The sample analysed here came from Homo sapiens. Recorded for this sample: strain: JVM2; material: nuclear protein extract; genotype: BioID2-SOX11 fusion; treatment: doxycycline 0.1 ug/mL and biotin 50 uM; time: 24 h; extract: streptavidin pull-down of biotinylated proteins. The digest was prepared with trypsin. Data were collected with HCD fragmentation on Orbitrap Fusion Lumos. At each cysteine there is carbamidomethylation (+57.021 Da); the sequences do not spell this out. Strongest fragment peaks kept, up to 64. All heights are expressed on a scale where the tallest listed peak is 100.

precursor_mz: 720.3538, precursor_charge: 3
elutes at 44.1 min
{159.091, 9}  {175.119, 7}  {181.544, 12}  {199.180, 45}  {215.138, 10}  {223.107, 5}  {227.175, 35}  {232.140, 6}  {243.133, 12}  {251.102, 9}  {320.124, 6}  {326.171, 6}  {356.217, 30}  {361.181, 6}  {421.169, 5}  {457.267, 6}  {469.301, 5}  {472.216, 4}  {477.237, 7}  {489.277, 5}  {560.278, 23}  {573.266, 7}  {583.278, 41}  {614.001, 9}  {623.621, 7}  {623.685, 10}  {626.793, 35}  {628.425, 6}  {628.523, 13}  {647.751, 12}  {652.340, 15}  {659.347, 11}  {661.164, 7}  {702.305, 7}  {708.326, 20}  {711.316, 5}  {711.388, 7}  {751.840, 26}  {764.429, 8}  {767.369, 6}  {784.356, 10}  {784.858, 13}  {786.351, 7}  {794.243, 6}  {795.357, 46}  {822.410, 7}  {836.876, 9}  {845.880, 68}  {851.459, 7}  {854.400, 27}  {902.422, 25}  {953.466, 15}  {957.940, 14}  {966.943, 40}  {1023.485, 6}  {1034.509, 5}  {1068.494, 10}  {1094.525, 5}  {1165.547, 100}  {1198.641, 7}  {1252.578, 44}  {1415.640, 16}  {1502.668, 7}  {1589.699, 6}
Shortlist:
* LLELTSSYSPDVSDYKEGR (confidence 99%)
Mods: none
Precursor error: -1.6 ppm
Explained intensity: 77%
Bond coverage: 18 of 18
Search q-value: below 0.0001
Source protein: Coilin (COIL, P38432)
Residues: 481-499
Taxon: Homo sapiens
Fragment ions:
1165.547,y_10
845.880,y_15²⁺
795.357,y_14²⁺
199.180,a_2
1252.578,y_11
583.278,y_10²⁺
966.943,y_17²⁺
227.175,b_2
626.793,y_11²⁺
356.217,b_3
854.400,y_7
751.840,y_13²⁺
902.422,y_16²⁺
708.326,y_12²⁺
1415.640,y_12
953.466,y_8
652.340,y_5
957.940,y_17-H2O²⁺
243.133,LE internal
1068.494,y_9
215.138,LT internal
251.102,SY internal
836.876,y_15-H2O²⁺
477.237,y_8²⁺
786.351,y_14-H2O²⁺
175.119,y_1
1502.668,y_13
1589.699,y_14
232.140,y_2
457.267,LELT internal
361.181,y_3
1023.485,y_18²⁺
767.369,y_6
223.107,SY-CO internal
489.277,y_4
469.301,b_4